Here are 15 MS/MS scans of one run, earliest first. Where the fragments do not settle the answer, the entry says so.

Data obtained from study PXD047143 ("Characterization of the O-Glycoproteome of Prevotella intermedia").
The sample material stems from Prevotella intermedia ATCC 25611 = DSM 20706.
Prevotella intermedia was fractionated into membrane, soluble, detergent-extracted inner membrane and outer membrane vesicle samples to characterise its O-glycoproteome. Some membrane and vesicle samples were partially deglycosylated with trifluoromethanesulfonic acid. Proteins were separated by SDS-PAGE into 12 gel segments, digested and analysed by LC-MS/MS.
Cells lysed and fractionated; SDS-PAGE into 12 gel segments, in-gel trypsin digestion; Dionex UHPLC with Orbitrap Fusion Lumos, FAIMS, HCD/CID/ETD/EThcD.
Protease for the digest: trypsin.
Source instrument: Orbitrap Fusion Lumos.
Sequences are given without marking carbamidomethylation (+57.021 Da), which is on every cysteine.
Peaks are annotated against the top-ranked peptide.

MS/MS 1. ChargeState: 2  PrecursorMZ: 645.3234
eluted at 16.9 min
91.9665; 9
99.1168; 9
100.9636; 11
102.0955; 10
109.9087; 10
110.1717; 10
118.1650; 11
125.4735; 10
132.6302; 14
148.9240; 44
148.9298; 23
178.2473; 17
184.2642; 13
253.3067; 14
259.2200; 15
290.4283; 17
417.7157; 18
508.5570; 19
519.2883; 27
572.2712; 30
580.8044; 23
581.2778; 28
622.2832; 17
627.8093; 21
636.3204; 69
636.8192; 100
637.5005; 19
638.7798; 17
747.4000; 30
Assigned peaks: 519.2883 = y4+, 747.4000 = y6+, 580.8044 = y10++, 572.2712 = b10++, 636.3204 = parent-H2O++, 636.8192 = parent-NH3++
Best candidate: ENGNKLDSERK (confidence 60%)

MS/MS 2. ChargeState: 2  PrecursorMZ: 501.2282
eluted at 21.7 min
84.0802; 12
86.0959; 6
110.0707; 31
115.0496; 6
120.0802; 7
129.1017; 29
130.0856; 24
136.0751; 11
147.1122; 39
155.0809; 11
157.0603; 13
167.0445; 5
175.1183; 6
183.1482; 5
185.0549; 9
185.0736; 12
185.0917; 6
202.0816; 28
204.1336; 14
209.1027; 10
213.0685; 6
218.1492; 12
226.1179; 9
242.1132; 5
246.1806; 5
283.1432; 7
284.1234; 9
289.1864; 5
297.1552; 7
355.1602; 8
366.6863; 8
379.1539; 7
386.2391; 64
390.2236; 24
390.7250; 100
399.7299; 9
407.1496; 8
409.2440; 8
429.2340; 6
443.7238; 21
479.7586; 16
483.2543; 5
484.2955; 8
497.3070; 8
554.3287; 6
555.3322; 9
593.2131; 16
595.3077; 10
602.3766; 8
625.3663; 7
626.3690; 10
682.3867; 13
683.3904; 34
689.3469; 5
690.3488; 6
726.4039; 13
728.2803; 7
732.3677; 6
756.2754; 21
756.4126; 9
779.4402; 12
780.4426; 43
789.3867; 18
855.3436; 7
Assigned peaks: none made
Best candidate: no reliable match

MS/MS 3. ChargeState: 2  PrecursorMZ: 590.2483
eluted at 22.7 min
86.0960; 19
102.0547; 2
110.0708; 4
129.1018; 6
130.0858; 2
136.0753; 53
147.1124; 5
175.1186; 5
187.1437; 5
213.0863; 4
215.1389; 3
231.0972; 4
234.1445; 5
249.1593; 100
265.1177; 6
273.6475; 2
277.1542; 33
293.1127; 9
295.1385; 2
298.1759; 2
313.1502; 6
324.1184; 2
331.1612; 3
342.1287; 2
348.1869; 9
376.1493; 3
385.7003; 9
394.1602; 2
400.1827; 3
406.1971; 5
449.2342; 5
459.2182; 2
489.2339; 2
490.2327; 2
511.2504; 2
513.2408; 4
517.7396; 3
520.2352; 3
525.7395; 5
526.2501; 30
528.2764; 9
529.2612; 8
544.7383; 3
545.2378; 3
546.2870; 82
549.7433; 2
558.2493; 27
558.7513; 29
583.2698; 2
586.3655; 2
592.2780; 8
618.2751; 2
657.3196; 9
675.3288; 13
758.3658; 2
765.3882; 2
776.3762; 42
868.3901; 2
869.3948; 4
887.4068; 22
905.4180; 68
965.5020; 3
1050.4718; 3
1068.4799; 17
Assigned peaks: none made
Best candidate: no peptide assigned

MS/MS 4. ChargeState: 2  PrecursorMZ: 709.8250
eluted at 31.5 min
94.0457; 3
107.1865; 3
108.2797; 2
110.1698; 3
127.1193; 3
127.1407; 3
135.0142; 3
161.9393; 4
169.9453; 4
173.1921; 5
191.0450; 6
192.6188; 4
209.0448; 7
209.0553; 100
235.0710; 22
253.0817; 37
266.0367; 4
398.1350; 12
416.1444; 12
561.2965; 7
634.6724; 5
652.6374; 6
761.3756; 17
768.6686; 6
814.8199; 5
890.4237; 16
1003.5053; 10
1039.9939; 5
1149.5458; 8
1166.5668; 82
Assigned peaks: none made
Best candidate: not identified

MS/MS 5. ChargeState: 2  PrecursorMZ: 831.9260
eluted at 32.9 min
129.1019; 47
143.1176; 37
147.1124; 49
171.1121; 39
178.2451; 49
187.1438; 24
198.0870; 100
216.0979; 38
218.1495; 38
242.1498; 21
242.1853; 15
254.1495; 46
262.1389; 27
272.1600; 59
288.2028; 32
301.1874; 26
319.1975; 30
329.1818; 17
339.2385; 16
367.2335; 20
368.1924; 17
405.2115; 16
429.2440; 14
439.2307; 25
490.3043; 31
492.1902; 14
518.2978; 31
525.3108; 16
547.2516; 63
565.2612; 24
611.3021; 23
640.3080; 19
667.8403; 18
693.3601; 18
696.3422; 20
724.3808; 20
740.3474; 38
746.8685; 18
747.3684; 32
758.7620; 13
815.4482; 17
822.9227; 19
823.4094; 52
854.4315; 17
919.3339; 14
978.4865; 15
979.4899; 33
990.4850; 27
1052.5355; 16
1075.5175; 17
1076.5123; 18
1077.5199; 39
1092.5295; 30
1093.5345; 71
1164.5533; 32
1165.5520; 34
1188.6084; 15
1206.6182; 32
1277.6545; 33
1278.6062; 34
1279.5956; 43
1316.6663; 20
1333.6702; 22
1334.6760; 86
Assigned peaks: none made
Best candidate: no confident match

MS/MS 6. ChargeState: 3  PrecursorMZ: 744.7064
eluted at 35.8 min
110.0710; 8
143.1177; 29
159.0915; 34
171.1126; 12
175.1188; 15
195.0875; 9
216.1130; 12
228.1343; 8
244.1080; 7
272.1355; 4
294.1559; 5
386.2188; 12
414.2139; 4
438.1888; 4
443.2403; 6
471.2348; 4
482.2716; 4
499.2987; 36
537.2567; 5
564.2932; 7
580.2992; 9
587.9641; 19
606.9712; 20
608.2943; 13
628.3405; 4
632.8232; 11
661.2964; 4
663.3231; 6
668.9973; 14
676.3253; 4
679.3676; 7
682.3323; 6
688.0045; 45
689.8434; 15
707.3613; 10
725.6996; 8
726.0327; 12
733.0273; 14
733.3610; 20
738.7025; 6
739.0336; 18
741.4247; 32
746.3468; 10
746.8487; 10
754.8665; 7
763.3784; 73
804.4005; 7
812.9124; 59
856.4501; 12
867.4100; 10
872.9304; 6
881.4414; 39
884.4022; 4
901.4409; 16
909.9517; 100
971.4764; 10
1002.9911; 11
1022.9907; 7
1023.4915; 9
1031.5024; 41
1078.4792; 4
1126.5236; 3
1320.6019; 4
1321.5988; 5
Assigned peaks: none made
Best candidate: not identified

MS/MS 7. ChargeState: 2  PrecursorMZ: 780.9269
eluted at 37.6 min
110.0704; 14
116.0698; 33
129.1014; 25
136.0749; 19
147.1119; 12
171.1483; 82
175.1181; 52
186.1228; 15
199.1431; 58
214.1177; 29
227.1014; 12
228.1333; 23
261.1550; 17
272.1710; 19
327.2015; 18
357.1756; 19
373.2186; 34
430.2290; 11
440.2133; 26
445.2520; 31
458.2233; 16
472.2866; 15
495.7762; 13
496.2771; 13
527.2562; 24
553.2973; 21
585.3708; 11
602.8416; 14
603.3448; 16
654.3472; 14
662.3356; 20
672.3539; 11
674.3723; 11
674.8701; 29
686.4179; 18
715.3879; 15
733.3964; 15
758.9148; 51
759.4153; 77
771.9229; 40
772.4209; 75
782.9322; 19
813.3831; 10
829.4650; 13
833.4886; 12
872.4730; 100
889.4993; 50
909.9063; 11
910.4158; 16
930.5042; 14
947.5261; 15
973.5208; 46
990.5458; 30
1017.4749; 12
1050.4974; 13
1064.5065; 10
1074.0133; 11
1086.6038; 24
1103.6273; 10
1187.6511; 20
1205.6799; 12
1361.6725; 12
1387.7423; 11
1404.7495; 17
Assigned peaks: none made
Best candidate: no reliable match

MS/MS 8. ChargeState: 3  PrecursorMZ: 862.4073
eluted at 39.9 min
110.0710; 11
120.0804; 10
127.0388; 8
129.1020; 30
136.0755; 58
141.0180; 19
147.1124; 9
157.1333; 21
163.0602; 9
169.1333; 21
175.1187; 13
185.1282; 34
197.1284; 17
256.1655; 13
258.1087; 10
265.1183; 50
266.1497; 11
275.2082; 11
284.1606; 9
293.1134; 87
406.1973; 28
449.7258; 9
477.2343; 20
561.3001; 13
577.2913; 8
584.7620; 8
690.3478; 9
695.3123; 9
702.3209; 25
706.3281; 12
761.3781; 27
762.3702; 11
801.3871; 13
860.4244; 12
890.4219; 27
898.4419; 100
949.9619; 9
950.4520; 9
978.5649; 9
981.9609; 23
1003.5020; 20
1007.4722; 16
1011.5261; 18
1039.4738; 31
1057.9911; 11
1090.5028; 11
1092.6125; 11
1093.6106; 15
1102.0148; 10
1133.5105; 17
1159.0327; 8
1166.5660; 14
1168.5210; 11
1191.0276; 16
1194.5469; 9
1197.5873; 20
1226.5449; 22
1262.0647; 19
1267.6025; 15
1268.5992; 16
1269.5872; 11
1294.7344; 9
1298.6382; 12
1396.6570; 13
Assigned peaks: none made
Best candidate: no reliable match

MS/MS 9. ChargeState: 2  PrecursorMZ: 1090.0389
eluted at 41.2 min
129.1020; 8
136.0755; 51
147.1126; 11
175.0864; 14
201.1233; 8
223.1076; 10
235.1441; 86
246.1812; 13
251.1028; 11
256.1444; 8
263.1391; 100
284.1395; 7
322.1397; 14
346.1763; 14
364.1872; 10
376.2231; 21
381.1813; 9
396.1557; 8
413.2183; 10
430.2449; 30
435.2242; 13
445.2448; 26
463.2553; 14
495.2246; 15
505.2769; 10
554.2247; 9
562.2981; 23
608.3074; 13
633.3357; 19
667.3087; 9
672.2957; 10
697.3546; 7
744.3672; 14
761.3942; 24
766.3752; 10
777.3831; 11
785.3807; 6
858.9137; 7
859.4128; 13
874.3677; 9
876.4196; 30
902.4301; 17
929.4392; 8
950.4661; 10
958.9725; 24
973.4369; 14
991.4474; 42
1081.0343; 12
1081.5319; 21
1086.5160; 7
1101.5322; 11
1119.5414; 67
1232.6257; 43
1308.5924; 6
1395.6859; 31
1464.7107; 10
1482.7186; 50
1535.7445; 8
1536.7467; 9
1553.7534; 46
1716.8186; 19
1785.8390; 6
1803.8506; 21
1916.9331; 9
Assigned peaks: none made
Best candidate: unidentified

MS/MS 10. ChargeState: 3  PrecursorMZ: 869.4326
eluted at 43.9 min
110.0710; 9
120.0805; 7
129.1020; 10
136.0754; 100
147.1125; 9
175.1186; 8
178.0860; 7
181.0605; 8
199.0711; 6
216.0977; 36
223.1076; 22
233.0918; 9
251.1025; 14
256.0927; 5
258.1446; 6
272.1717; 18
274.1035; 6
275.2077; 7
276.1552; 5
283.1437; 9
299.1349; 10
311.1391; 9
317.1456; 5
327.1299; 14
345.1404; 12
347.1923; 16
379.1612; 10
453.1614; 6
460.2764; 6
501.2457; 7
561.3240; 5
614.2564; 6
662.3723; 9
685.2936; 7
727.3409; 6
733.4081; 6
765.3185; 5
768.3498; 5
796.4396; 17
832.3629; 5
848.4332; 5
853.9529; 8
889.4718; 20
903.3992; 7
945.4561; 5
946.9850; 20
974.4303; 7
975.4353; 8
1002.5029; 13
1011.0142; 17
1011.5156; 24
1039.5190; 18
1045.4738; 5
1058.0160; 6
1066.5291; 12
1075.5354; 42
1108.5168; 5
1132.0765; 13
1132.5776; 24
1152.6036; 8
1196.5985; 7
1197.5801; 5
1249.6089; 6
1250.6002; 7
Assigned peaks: none made
Best candidate: no reliable match

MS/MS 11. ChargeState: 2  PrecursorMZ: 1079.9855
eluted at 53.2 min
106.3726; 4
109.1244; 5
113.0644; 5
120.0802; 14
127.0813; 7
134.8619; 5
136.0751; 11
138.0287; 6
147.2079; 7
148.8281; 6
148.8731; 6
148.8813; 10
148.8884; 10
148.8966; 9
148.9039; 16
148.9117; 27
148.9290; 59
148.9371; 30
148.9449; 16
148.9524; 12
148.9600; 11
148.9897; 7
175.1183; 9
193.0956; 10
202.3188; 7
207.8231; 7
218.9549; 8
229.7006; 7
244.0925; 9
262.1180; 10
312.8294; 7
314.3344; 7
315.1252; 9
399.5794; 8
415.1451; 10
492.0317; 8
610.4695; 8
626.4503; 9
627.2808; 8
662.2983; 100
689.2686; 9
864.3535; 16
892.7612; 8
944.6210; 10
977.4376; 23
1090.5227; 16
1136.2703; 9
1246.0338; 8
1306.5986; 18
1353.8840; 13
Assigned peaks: none made
Best candidate: not identified

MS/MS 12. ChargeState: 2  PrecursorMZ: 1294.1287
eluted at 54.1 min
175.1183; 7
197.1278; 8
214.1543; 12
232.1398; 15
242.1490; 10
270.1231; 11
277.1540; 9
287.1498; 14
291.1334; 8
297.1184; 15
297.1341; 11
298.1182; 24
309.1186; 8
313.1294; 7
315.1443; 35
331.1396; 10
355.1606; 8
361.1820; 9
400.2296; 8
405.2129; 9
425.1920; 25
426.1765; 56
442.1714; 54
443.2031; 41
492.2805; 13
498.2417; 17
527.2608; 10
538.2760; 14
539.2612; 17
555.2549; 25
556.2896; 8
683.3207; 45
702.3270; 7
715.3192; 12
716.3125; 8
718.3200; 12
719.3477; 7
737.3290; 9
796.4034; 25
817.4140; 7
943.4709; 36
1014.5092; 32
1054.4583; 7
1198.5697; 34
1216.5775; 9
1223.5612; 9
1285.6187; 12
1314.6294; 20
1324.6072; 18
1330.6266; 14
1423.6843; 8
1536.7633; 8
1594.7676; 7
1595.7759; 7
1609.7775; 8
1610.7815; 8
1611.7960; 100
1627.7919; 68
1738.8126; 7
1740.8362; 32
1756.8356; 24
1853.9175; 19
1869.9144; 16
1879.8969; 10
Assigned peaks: none made
Best candidate: unknown

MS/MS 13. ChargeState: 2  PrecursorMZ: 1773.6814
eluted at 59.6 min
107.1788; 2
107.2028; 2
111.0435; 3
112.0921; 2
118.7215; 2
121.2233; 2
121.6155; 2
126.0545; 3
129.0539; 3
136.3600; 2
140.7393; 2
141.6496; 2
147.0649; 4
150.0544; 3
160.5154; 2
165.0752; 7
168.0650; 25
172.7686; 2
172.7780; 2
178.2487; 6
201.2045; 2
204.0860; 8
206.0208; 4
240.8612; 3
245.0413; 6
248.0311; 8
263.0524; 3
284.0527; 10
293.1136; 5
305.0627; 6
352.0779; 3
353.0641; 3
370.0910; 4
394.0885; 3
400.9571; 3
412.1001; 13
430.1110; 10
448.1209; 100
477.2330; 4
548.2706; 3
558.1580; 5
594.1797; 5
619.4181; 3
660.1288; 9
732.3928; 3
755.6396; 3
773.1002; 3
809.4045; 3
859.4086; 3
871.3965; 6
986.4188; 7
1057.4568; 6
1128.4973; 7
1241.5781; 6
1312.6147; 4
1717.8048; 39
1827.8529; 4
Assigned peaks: none made
Best candidate: no confident match

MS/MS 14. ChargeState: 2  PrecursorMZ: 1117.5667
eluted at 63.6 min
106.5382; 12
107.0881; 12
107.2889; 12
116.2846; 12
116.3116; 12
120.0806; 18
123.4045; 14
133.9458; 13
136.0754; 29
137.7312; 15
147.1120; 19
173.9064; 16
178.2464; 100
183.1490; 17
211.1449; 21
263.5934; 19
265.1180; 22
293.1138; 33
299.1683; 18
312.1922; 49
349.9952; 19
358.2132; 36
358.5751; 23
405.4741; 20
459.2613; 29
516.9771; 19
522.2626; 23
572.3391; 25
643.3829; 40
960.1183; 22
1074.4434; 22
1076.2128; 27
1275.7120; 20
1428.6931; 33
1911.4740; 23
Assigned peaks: 147.1120 = y1+, 522.2626 = y4+, 312.1922 = b3+, 459.2613 = b4+, 572.3391 = b5+, 643.3829 = b6+, 1428.6931 = y13-CH4SO+, 358.2132 = int. PLF, 120.0806 = imm F, 136.0754 = imm Y
Best candidate: TPLFLAVLNGSFM(+15.99)YAADLM(+15.99)K (confidence 75%)

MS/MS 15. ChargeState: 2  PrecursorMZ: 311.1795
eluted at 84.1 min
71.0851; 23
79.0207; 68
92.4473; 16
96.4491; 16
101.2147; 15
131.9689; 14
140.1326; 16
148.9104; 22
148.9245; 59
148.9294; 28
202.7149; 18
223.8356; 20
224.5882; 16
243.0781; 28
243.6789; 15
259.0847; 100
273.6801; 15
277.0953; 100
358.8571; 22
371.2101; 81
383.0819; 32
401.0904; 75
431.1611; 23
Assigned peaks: none made
Best candidate: none found